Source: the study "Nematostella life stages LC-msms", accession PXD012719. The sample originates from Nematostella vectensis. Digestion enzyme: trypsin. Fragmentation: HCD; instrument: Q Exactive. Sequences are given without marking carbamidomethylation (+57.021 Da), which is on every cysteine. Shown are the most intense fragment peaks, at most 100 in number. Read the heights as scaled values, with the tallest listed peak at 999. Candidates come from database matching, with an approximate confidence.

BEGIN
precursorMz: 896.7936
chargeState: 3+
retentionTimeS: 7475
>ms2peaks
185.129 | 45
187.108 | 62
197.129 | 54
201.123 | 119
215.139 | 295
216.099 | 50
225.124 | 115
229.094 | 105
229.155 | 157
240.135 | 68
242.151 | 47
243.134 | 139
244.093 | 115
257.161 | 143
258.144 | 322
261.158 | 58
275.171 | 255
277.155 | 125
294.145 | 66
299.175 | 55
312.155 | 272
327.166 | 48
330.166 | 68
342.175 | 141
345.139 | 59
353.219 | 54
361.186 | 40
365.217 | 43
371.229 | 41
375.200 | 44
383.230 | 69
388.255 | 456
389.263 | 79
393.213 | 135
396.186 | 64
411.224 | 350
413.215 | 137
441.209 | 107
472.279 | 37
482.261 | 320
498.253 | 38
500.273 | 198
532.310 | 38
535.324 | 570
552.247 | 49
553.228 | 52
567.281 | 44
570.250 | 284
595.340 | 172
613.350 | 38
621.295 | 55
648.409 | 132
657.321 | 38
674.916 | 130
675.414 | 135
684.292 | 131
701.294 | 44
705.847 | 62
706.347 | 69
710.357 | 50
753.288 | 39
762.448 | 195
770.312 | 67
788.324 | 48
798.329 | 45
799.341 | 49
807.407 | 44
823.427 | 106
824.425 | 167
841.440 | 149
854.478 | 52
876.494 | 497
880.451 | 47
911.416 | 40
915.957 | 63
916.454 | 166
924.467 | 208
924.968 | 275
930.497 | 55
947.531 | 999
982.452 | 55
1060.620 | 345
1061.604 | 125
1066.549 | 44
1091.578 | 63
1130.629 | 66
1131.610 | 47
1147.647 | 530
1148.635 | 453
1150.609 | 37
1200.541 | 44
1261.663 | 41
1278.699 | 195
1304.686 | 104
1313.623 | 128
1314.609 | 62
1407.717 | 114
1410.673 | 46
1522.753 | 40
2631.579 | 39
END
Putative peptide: ELSVALNNPGATNEMSIANNLFLQK
Confidence in the match: 99%
Modifications: none
Backbone bonds with an ion: 17 of 24
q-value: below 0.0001
Protein match: Serpin domain-containing protein (NEMVEDRAFT_v1g122048, A7SKW7)
Protein positions: 65-89
Species: Nematostella vectensis
Residues whose order the peaks leave open: E1-L2, V4-A5, P9-A11, T12-N13, Q24-K25
Peak identities:
y2+: 275.171
y3+: 388.255
y4+: 535.324
y5+: 648.409
y6+: 762.448
y7+: 876.494
y8+: 947.531
y9+: 1060.620
y10+: 1147.647
y11+: 1278.699
y12+: 1407.717
y17++: 924.467
b2+: 243.134
b3+: 330.166
b5+: 500.273
b6+: 613.350
b8+: 841.440
b11+: 1066.549
b14+: 1410.673
y2-H2O+: 257.161
y2-NH3+: 258.144
y3-NH3+: 371.229
y8-NH3+: 930.497
y10-NH3+: 1130.629
y11-NH3+: 1261.663
y17-NH3++: 915.957
b2-H2O+: 225.124
b3-H2O+: 312.155
b4-H2O+: 411.224
b5-H2O+: 482.261
b6-H2O+: 595.340
b8-H2O+: 823.427
b8-NH3+: 824.425
a2+: 215.139
a5+: 472.279
internal AL: 185.129
internal SV: 187.108
internal LS: 201.123
internal TN: 216.099
internal NN: 229.094
internal LQ: 242.151
internal NE: 244.093
internal LF: 261.158
internal PGAT: 327.166
internal LNN: 342.175
internal TNE: 345.139
internal NLF: 375.200
internal ALNN: 413.215
internal PGATN: 441.209
internal PGATNE: 570.250
y17++ M+1: 924.968